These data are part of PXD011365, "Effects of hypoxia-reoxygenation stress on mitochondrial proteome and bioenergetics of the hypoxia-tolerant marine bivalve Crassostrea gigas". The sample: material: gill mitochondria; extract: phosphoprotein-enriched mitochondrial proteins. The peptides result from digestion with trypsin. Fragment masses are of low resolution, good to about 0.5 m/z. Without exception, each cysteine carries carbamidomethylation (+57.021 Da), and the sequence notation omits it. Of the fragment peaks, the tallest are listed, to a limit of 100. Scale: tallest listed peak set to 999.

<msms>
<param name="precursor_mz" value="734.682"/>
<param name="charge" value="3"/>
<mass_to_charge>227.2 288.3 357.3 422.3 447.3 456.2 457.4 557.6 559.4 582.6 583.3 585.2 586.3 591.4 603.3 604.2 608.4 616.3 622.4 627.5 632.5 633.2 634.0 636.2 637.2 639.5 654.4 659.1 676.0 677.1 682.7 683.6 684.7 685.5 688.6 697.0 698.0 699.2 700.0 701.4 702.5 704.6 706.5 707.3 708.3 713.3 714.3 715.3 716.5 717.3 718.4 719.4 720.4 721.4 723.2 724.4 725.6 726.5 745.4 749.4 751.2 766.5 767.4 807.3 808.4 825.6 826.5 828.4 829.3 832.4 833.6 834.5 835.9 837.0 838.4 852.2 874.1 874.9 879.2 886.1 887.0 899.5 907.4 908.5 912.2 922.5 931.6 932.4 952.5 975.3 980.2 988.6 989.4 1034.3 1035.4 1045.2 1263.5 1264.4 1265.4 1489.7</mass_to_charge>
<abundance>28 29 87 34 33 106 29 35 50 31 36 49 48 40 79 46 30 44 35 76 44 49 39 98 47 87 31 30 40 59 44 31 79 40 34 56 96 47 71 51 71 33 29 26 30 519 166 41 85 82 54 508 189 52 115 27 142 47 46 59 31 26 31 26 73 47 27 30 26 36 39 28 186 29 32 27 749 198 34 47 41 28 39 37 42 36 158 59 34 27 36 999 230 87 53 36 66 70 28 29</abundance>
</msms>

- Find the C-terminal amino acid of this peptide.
  Arginine, written R.

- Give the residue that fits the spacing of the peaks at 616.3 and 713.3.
  The match is proline (P): gap 97.0, residue mass 97.1.

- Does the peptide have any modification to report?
  No modifications to list.

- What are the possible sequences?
  IINDPGLDCTKFDPPCPSR (confidence 99%)

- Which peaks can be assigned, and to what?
  616.3 = y5, 713.3 = y6, 357.3 = y6^2, 828.4 = y7, 975.3 = y8, 825.6 = y14^2, 874.1 = y15^2, 931.6 = y16^2, 988.6 = y17^2, 1045.2 = y18^2, 227.2 = b2, 456.2 = b4, 723.2 = b7, 838.4 = b8, 1489.7 = b13, 745.4 = b13^2, 457.4 = b4+i, 714.3 = y6+i, 724.4 = b7+i

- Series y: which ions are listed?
  y5, y6, y7, y8, y14, y15, y16, y17 and y18.

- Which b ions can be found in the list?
  b2, b4, b7, b8 and b13.

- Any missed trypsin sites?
  Cleavage did not occur after K11; the total is 1.